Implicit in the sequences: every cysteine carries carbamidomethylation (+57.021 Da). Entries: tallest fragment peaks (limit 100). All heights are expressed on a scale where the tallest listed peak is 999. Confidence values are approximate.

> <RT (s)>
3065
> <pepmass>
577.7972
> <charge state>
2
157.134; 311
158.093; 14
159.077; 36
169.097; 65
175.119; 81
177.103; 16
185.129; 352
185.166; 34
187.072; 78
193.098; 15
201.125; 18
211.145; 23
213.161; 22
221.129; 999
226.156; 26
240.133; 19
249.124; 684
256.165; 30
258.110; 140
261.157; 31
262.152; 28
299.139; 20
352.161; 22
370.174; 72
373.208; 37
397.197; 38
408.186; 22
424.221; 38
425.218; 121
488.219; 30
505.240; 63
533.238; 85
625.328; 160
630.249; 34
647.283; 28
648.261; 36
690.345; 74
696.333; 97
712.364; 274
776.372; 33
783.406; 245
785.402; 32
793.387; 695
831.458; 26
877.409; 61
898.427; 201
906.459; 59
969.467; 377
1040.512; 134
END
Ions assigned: 159.077 int. AS, 169.097 int. PA, 211.145 int. IP, 221.129 a2, 249.124 b2, 261.157 y2, 370.174 int. PASN, 397.197 y7++, 424.221 y3, 533.238 int. PASNY, 647.283 int. PASNYN, 696.333 y6, 793.387 y7, 877.409 b8-NH3
Peptide call: TFIPASNYNK (confidence 0.98)
Chemical formula: C53H79N13O16
Monoisotopic mass: 1153.5768 Da
Precursor error: +2.7 ppm
Explained intensity: 48%
Bonds covered: 5 of 9
From protein: Large ribosomal subunit protein uL13c (rpl13, A0T0Z5)

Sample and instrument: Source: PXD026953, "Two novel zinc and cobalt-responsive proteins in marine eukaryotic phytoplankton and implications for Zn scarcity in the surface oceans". Sample details: organism: Thalassiosira pseudonana; strain: CCMP1335; material: whole cells; treatment: cobalt added (no zinc); time: log phase; medium: EDTA-buffered trace metal seawater medium. The proteins underwent trypsin digestion. Note that the instrument was Q Exactive.